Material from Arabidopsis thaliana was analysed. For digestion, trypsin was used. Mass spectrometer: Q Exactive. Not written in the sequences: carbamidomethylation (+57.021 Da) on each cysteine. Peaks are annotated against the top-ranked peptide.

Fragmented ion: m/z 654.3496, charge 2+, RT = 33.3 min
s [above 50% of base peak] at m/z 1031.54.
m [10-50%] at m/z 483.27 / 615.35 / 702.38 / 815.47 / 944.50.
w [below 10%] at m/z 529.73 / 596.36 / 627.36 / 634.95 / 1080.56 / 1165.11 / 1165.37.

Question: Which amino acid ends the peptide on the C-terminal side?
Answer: R, that is, arginine.

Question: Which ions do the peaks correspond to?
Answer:
615.35,y5+
702.38,y6+
815.47,y7+
1031.54,y9+

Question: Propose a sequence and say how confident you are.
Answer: YISEISPTEIR, very strong

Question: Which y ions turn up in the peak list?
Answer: y5, y6, y7 and y9.

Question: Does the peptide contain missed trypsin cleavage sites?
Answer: No, none.

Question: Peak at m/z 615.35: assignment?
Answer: Assignment for m/z 615.35: y5+, i.e. the last 5 residues (PTEIR), charge 1+.

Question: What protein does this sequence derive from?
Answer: Plastidic glucose transporter 4 (At5g16150, Q56ZZ7), residues 221 to 231 (shared; other genes: 2).